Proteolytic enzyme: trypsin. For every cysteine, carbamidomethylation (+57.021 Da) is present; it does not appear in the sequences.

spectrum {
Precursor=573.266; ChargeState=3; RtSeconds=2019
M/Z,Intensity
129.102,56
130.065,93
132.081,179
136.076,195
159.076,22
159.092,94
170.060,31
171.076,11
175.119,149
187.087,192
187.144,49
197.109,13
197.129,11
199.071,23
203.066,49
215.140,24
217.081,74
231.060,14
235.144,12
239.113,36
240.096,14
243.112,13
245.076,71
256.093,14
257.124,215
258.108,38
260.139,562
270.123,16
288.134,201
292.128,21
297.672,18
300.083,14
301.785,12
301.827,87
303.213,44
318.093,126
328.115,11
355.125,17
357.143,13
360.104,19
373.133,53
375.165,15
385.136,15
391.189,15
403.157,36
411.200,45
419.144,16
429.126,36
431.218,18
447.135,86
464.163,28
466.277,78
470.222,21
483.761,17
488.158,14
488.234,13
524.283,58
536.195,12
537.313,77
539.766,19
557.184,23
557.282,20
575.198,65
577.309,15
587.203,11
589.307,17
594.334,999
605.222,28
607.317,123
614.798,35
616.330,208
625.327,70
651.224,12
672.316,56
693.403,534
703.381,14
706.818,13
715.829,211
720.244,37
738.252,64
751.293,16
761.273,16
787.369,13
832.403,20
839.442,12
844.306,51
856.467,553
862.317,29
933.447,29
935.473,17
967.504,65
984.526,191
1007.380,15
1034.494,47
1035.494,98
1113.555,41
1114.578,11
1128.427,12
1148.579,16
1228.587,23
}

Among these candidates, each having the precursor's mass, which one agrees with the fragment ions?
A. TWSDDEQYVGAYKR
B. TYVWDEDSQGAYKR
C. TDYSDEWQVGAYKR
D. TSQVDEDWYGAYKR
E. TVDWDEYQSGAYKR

Selected: A, TWSDDEQYVGAYKR. How many b and y ions does each candidate match? 19 for A, 6 for B, 8 for C, 6 for D and 6 for E.

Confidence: 99%
Assigned peaks:
175.12,y1
303.21,y2
466.28,y3
537.31,y4
594.33,y5
297.67,y5 2+
693.40,y6
856.47,y7
984.53,y8
1113.56,y9
557.28,y9 2+
1228.59,y10
614.80,y10 2+
672.32,y11 2+
715.83,y12 2+
288.13,b2
375.17,b3
605.22,b5
862.32,b7
577.31,y5-NH3
839.44,y7-NH3
967.50,y8-NH3
706.82,y12-H2O 2+
270.12,b2-H2O
587.20,b5-H2O
844.31,b7-H2O
1007.38,b8-H2O
260.14,a2
203.07,SD internal
217.08,DE-CO internal
231.06,DD internal
240.10,EQ-H2O internal
245.08,DE internal
258.11,EQ internal
292.13,QY internal
300.08,SDD-H2O internal
318.09,SDD internal
355.13,DEQ-H2O internal
360.10,DDE internal
373.13,DEQ internal
447.14,SDDE internal
488.16,DDEQ internal
536.20,DEQY internal
136.08,imm Y
159.09,imm W
Apparently also in the isolation window: HTTAITIGESEITTTDPKEDK, 4+, precursor 572.54. Ions: b2 239.11, b4 411.20, b5 524.28, y5 616.33, b6 625.33, y7 832.40, y8 933.45, y9 1034.49